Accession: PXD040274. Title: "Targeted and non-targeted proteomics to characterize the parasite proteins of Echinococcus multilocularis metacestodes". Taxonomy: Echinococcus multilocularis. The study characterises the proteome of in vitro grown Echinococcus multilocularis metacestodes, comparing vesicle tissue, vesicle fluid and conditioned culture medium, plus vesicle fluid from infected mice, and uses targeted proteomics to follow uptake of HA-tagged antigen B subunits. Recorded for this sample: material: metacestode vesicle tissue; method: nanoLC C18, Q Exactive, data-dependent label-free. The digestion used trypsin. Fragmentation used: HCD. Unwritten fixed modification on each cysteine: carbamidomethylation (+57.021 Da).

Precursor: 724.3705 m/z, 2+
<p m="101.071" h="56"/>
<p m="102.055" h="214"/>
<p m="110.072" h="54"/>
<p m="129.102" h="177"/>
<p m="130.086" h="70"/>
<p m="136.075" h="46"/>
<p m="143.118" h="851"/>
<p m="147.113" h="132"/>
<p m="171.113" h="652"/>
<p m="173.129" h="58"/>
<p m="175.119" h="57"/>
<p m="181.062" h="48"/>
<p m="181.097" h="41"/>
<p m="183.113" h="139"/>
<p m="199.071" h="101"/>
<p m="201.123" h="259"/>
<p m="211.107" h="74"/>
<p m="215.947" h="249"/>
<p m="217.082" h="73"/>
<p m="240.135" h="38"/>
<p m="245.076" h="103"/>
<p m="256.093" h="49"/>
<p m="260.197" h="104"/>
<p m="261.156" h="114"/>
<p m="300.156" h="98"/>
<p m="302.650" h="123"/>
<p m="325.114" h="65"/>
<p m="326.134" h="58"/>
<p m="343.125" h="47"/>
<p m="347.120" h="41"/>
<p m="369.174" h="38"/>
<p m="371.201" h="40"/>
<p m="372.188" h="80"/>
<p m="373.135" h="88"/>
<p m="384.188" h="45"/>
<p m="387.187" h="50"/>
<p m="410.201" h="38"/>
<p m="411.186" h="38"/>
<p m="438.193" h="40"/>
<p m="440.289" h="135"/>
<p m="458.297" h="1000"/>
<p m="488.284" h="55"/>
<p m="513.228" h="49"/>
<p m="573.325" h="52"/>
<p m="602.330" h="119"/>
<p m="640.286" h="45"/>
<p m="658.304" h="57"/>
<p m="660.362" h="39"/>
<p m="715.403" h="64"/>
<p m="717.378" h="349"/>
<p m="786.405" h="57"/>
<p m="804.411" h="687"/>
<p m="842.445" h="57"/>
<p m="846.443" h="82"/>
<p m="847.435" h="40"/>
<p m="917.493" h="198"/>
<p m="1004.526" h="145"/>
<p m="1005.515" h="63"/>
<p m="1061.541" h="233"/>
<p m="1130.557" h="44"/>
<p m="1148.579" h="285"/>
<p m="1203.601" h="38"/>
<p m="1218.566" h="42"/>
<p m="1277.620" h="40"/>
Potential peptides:
1. GLESGSLSGSDPTLK - 99%
Modified residues: none
Molecular formula: C60H102N16O25
Calculated mass: 1446.7202 Da
Mass error: +4.3 ppm
Backbone bonds with an ion: 12 of 14
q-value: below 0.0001
Source protein: Tetraspanin (EmuJ_001077100, B6VFH7)
Position in protein: 122-136
Taxon: Echinococcus multilocularis
Measured neutral mass: 1446.726 Da
Order not shown by the fragments: G1-L2, P12-T13
Assigned peaks:
<p m="101.071" h="56"/> "?"
<p m="102.055" h="214"/> "immonium E"
<p m="110.072" h="54"/> "?"
<p m="129.102" h="177"/> "y(1)-H2O"
<p m="130.086" h="70"/> "y(1)-NH3"
<p m="136.075" h="46"/> "?"
<p m="143.118" h="851"/> "a(2)"
<p m="147.113" h="132"/> "y(1)"
<p m="171.113" h="652"/> "b(2)"
<p m="173.129" h="58"/> "internal-SL-CO"
<p m="175.119" h="57"/> "?"
<p m="181.062" h="48"/> "?"
<p m="181.097" h="41"/> "?"
<p m="183.113" h="139"/> "internal-SL-H2O"
<p m="199.071" h="101"/> "internal-ES-H2O"
<p m="201.123" h="259"/> "internal-SL"
<p m="211.107" h="74"/> "?"
<p m="215.947" h="249"/> "?"
<p m="217.082" h="73"/> "internal-ES"
<p m="240.135" h="38"/> "?"
<p m="245.076" h="103"/> "?"
<p m="256.093" h="49"/> "?"
<p m="260.197" h="104"/> "y(2)"
<p m="261.156" h="114"/> "?"
<p m="300.156" h="98"/> "b(3)"
<p m="302.650" h="123"/> "?"
<p m="325.114" h="65"/> "?"
<p m="326.134" h="58"/> "?"
<p m="343.125" h="47"/> "?"
<p m="347.120" h="41"/> "internal-SGSD"
<p m="369.174" h="38"/> "b(4)-H2O"
<p m="371.201" h="40"/> "?"
<p m="372.188" h="80"/> "?"
<p m="373.135" h="88"/> "?"
<p m="384.188" h="45"/> "?"
<p m="387.187" h="50"/> "b(4)"
<p m="410.201" h="38"/> "?"
<p m="411.186" h="38"/> "?"
<p m="438.193" h="40"/> "?"
<p m="440.289" h="135"/> "y(4)-H2O"
<p m="458.297" h="1000"/> "y(4)"
<p m="488.284" h="55"/> "?"
<p m="513.228" h="49"/> "b(6)-H2O"
<p m="573.325" h="52"/> "y(5)"
<p m="602.330" h="119"/> "?"
<p m="640.286" h="45"/> "?"
<p m="658.304" h="57"/> "?"
<p m="660.362" h="39"/> "y(6)"
<p m="715.403" h="64"/> "?"
<p m="717.378" h="349"/> "y(7)"
<p m="786.405" h="57"/> "y(8)-H2O"
<p m="804.411" h="687"/> "y(8)"
<p m="842.445" h="57"/> "?"
<p m="846.443" h="82"/> "?"
<p m="847.435" h="40"/> "?"
<p m="917.493" h="198"/> "y(9)"
<p m="1004.526" h="145"/> "y(10)"
<p m="1005.515" h="63"/> "?"
<p m="1061.541" h="233"/> "y(11)"
<p m="1130.557" h="44"/> "?"
<p m="1148.579" h="285"/> "y(12)"
<p m="1203.601" h="38"/> "?"
<p m="1218.566" h="42"/> "?"
<p m="1277.620" h="40"/> "y(13)"